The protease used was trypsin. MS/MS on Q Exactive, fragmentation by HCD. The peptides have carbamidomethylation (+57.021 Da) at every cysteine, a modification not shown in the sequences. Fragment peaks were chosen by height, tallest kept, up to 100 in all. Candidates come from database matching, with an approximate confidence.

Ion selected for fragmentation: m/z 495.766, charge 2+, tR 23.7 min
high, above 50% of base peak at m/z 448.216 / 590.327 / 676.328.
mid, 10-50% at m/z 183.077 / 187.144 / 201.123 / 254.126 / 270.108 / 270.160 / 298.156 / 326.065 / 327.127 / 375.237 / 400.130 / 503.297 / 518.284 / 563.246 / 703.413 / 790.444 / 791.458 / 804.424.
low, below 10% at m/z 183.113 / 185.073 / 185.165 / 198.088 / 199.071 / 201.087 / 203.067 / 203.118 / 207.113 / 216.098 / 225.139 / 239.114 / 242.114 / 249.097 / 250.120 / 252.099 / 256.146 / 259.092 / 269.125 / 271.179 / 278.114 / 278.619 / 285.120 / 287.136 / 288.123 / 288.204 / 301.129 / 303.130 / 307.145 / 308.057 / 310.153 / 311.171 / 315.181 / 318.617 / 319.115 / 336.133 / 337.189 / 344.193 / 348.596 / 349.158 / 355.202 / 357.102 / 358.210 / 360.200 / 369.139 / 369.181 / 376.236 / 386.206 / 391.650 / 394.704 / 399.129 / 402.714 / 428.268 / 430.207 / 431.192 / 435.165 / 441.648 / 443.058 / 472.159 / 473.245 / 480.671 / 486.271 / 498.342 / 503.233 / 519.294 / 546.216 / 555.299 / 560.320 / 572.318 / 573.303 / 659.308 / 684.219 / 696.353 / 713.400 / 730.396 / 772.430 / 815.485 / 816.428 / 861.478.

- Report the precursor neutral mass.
  989.517 Da, from (m/z − 1.00728) × 2.

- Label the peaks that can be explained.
  y3: 375.237
y4: 503.297
y6: 703.413
y7: 790.444
y8: 861.478
b2: 201.087
b3: 288.123
y3-NH3: 358.210
y4-NH3: 486.271
y7-H2O: 772.430
b2-H2O: 183.077
b3-H2O: 270.108

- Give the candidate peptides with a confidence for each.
  EASTVQTVR
ID confidence: firm

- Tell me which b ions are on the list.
  b2 and b3.

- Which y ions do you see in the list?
  y3, y4, y6, y7 and y8.